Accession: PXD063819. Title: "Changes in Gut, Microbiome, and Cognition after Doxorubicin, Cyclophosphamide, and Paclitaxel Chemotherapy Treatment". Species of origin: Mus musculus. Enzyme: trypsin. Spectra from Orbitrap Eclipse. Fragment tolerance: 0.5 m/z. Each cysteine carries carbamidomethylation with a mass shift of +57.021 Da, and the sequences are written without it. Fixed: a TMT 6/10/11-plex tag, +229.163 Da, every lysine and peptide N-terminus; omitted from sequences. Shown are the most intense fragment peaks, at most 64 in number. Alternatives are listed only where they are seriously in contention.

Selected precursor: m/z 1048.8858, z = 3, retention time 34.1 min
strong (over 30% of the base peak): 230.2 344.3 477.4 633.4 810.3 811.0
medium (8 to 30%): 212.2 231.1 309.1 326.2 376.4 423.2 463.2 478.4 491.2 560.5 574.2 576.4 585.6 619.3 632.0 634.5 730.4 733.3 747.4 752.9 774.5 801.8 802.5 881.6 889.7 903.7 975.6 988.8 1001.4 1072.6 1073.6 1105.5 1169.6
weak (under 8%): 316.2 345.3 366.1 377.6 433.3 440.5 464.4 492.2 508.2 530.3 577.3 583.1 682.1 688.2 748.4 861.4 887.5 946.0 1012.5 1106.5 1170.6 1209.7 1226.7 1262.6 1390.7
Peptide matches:
1. NFQNGKDQNDWIGPPNNNGVTK (99%)
Modifications: only the fixed ones; Calculated mass: 3143.6357 Da; Matched intensity: 52%; Bonds covered: 20 of 21; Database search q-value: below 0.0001; Neutral mass: 3143.636 Da; Residues the ladder does not order: G5-K6
Explained peaks: 316.2 -> a1; 344.3 -> b1; 376.4 -> y1; 463.2 -> a2; 477.4 -> y2; 478.4 -> y2+i; 491.2 -> b2; 574.2 -> b6(2+); 576.4 -> y3; 585.6 -> y9(2+); 619.3 -> b3; 632.0 -> b7(2+); 633.4 -> y4; 634.5 -> y4+i; 730.4 -> y5-NH3; 733.3 -> b4; 747.4 -> y5; 752.9 -> b9(2+); 810.3 -> b10(2+); 861.4 -> y6; 903.7 -> b11(2+); 975.6 -> y7; 988.8 -> b13(2+); 1072.6 -> y8; 1073.6 -> y8+i; 1169.6 -> y9; 1170.6 -> y9+i; 1209.7 -> y10-NH3; 1226.7 -> y10; 1262.6 -> b7; 1390.7 -> b8